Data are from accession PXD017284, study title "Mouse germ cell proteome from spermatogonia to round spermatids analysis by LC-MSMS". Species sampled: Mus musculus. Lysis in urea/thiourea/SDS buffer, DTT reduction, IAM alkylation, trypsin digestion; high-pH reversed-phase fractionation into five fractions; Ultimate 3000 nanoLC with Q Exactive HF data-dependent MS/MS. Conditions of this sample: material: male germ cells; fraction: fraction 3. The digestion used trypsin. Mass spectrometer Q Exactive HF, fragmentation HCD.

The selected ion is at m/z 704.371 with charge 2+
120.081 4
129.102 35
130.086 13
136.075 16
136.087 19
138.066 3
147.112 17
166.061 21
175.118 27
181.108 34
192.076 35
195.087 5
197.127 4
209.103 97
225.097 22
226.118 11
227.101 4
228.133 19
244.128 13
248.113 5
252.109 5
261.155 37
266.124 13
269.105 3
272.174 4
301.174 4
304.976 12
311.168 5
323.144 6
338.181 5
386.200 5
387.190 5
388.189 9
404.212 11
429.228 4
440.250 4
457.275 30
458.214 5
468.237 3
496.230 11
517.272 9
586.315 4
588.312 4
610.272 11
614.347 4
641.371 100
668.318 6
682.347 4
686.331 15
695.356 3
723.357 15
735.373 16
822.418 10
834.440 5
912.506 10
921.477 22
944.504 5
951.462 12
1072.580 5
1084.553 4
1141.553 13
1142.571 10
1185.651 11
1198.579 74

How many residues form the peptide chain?
12 residues long.

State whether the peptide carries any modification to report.
None to report.

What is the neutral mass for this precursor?
1406.727 Da, i.e. (m/z − 1.00728) × 2.

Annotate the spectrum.
147.112 (y1); 261.155 (y2); 457.275 (y4); 586.315 (y5); 912.506 (y8); 228.133 (b2); 496.230 (b4); 610.272 (b5); 723.357 (b6); 822.418 (b7); 951.462 (b8); 129.102 (y1-H2O); 130.086 (y1-NH3); 244.128 (y2-NH3); 440.250 (y4-NH3); 468.237 (a4); 695.356 (p-H2O 2+); 311.168 (int. PVN)

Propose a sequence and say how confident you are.
LNMHNLVEPVNK 99%

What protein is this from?
mRNA-decapping enzyme 1A (Dcp1a, Q91YD3), residues 93 to 104.